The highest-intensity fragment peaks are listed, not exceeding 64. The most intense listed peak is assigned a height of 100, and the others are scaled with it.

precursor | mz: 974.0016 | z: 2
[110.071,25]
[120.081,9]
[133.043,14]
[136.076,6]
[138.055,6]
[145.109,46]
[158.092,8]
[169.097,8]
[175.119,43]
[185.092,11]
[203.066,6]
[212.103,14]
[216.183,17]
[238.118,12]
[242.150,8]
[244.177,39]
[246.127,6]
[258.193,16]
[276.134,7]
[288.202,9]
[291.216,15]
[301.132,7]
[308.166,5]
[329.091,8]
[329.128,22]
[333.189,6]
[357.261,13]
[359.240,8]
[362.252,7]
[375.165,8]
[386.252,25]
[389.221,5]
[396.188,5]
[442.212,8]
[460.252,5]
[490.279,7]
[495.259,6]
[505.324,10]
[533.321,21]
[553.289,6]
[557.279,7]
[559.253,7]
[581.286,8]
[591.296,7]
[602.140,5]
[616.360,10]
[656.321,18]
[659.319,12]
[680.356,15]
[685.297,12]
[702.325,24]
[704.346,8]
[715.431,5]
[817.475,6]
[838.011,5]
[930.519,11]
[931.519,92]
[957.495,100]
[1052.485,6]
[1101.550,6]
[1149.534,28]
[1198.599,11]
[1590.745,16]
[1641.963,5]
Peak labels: y1 = 175.12, y4 = 460.25, y5 = 591.30, y9 = 1052.49, y10 = 1149.53, y14 = 1590.75, b1 = 244.18, b2 = 357.26, y1-NH3 = 158.09, a1 = 216.18, int. PAC[Carbamidomethyl] = 329.13, int. PNY = 375.17, int. PSPN = 396.19, int. IPAC[Carbamidomethyl] = 442.21, int. PSPNY = 559.25, immonium C(cam) = 133.04, immonium Y = 136.08, tag ion = 145.11
Rank 1: [iTRAQ4plex]-VIPAC[Carbamidomethyl]LPSPNYMVADR
Probability: 90%
Molecular formula: C83[13C]3H139N22[15N]O24S2 | Theoretical neutral mass: 1945.9876 Da | Share of listed intensity explained: 32% | Bond coverage: 7 of 15 | Source protein: Plasminogen (Plg, P20918) | Residues: 683-698 | Taxon: Mus musculus | Measured neutral mass: 1945.989 Da | Stretches of unproven order: P3-L6, S8-Y11, V13-D15

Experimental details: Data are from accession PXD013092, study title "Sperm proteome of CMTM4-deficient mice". The material is from Mus musculus. Sample conditions: material: sperm; itraq mix: Cmtm4 knockout and wild type. Digestion enzyme: trypsin. These spectra were measured on Q Exactive.